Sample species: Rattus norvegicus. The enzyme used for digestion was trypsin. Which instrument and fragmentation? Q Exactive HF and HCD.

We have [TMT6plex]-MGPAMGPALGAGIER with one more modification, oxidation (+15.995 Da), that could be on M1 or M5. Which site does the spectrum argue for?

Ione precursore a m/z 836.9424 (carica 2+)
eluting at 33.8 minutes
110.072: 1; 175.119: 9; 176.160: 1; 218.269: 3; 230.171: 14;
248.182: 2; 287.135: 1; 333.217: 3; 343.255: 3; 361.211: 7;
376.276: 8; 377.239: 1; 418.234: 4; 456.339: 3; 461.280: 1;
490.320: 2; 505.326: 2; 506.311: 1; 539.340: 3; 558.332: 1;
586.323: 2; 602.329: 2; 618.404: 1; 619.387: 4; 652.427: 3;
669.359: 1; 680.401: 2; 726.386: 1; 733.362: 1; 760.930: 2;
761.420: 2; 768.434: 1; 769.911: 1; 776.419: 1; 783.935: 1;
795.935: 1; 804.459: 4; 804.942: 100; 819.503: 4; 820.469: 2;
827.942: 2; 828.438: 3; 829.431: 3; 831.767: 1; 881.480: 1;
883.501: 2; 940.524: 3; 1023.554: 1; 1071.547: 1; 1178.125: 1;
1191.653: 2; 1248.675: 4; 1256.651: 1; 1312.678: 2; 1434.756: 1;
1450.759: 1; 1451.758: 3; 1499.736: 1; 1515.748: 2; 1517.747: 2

[TMT6plex]-MGPAM[Oxidation]GPALGAGIER, modified at M5. The ion evidence from b1 at 361.211, b2 at 418.234 and b4 at 586.323 matches a modified M5 and not a modification on M1.

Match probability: 99%
Annotation: 175.119 -> y1 +R; 602.329 -> y6; 883.501 -> y9 +PAL; 940.524 -> y10 +G; 1312.678 -> y14; 361.211 -> b1 +[TMT6plex]-M; 418.234 -> b2 +G; 586.323 -> b4 +PA; 733.362 -> b5 +M[Oxidation]; 1071.547 -> b9; 1256.651 -> b12 +GAG; 287.135 -> y2-NH3; 768.434 -> y8-H2O; 1191.653 -> y13-CH4SO; 1248.675 -> y14-CH4SO; 669.359 -> b5-CH4SO; 726.386 -> b6-CH4SO; 1434.756 -> b14-CH4SO; 333.217 -> a1; 558.332 -> a4; 804.942 -> p-CH4SO++; 827.942 -> p-H2O++; 828.438 -> p-NH3++; 230.171 -> whole tag